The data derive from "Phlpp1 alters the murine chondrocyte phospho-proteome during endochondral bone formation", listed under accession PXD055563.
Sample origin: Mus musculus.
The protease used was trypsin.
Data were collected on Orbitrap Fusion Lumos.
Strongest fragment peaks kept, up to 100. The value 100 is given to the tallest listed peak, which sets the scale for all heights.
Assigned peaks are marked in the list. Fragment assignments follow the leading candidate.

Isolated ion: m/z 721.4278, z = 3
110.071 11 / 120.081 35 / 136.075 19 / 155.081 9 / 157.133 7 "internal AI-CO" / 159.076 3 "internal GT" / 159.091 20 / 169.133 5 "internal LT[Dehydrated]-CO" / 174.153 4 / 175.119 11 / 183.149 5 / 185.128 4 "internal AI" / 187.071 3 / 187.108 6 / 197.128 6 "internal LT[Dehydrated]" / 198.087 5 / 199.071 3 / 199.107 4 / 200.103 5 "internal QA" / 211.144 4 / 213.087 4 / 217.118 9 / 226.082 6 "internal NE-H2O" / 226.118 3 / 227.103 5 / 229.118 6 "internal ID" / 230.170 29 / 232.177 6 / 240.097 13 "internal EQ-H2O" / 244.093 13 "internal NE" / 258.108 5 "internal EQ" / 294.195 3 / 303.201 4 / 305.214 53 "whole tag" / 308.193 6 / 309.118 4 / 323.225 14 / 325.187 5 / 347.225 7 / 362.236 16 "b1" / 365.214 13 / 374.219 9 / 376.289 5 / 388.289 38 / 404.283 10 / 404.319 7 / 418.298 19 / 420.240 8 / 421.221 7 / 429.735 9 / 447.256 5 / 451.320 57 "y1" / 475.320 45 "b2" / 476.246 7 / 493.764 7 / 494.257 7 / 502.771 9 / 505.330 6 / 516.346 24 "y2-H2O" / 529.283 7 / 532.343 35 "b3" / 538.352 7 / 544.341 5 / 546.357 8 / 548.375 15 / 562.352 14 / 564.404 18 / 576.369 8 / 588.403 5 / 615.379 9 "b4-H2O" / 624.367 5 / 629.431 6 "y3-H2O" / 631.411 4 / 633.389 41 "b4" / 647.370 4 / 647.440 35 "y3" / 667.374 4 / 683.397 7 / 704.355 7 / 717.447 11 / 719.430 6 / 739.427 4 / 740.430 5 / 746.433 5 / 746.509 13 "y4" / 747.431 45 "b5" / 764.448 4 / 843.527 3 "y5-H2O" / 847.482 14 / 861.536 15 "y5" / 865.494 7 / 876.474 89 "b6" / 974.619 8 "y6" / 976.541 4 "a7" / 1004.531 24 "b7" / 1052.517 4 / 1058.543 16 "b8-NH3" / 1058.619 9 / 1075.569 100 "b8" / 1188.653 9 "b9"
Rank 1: [TMTpro]-GIGTNEQAIIDVLT[Dehydrated]K[TMTpro] (probable)
Theoretical neutral mass: 2161.2604 Da | Mass error: +0.6 ppm | Share of listed intensity explained: 55% | Protein's organism: Mus musculus | Order taken from the database: L13-T14